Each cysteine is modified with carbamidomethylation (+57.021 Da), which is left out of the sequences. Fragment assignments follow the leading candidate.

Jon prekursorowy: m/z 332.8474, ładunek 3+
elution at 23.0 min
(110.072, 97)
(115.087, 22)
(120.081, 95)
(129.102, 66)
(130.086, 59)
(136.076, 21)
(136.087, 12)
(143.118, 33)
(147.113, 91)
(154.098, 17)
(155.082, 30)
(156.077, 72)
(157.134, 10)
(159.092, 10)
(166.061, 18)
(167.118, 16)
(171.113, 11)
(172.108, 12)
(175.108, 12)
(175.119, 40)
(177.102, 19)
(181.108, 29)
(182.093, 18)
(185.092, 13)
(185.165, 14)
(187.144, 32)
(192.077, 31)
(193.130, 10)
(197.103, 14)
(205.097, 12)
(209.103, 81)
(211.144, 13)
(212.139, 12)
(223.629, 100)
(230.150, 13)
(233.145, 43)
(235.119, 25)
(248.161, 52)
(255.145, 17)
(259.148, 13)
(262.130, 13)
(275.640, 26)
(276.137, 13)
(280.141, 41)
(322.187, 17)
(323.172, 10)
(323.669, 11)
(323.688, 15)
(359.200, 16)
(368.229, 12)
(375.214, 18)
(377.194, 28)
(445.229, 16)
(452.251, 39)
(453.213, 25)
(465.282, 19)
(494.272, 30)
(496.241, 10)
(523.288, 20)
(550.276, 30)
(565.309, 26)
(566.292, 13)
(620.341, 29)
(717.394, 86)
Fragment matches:
| m/z | ion |
|---|---|
| 147.113 | y1 +K |
| 248.161 | y2 +T |
| 452.251 | y4 +GF |
| 523.288 | y5 +A |
| 620.341 | y6 +P |
| 717.394 | y7 +P |
| 359.200 | y7^2 |
| 280.141 | b3 +AAH |
| 377.194 | b4 +P |
| 129.102 | y1-H2O |
| 130.086 | y1-NH3 |
| 230.150 | y2-H2O |
| 262.130 | b3-H2O |
| 115.087 | a2 |
| 276.137 | internal AGF |
| 323.172 | internal PPAG |
| 110.072 | immonium H |
| 120.081 | immonium F |
Leading candidate: AAHPPAGFTK (very strong)
Formula: C46H69N13O12
Protein: Uncharacterized protein C6orf132 (C6orf132, Q5T0Z8)
Position in protein: 423-432
Taxon: Homo sapiens
Order taken from the database: A1-H3, G7-F8

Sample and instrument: Sample source (organism): Homo sapiens. Proteins were subjected to digestion with trypsin. Fragmentation used: HCD.